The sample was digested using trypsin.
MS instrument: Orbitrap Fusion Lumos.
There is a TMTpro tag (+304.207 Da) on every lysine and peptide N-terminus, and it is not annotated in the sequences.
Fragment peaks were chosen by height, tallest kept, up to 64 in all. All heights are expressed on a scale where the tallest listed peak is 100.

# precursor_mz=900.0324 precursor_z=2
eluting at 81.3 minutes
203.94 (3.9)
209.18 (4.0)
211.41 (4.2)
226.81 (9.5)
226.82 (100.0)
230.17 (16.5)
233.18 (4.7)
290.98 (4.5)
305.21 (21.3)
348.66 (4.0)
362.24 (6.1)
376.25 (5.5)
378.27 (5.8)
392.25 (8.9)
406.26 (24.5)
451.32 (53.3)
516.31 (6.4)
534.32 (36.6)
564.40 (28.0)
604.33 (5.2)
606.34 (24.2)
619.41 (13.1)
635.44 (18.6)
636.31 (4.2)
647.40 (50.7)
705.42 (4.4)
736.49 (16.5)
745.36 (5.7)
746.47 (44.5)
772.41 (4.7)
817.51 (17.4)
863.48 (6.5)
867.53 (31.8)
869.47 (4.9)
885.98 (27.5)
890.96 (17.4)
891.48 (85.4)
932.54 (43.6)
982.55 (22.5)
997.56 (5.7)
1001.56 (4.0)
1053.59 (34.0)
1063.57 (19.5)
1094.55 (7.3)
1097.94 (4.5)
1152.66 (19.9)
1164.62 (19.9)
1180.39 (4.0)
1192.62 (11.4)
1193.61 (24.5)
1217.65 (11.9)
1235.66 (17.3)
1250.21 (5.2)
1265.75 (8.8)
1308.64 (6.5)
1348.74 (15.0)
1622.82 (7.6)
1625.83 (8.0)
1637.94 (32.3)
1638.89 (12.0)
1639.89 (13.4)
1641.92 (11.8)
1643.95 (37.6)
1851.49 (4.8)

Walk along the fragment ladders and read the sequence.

At charge 2+, a precursor m/z of 900.0324 gives a neutral mass of 1798.050 Da.

y series from the C-terminal end, starting value H2O + H+ (19.018):
y1 451.32: +432.30 = K(+304.21)
y2 564.40: +113.08 = L/I
y3 635.44: +71.04 = A
y4 736.49: +101.05 = T
y5 867.53: +131.04 = M
y6 982.55: +115.02 = D
y7 1053.59: +71.04 = A
y8 1152.66: +99.07 = V
y9 1265.75: +113.09 = L/I
What is left from the last y ion to MH+: 533.31 = tentatively Q + T, after taking off the terminal +304.21, order unknown

b series from the N-terminal end, starting value H+ (1.007):
b1 406.26: +405.25 = T with the terminal +304.21
b2 534.32: +128.06 = Q
b3 647.40: +113.08 = L/I
b4 746.47: +99.07 = V
b5 817.51: +71.04 = A
b6 932.54: +115.03 = D
b7 1063.57: +131.03 = M
b8 1164.62: +101.05 = T
b9 1235.66: +71.04 = A
b10 1348.74: +113.08 = L/I
MH+ minus water minus the last b ion: 432.31 = K(+304.21)

So the match is TQLVADMTALK, and its mass works out to 1798.052 Da. The masses do not tell L from I, so that choice is not read from the ladders.

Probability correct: 0.99
Identified fragments: intact tag (305.21), a1 (378.27), b1 (406.26), y1 (451.32), b2-H2O (516.31), b2 (534.32), y2 (564.40), a3 (619.41), y3 (635.44), b3 (647.40), y4 (736.49), b4 (746.47), b5 (817.51), y5 (867.53), b6 (932.54), y6 (982.55), y7 (1053.59), b7 (1063.57), y8 (1152.66), b8 (1164.62), b9-H2O (1217.65), b9 (1235.66), y9 (1265.75), b10 (1348.74)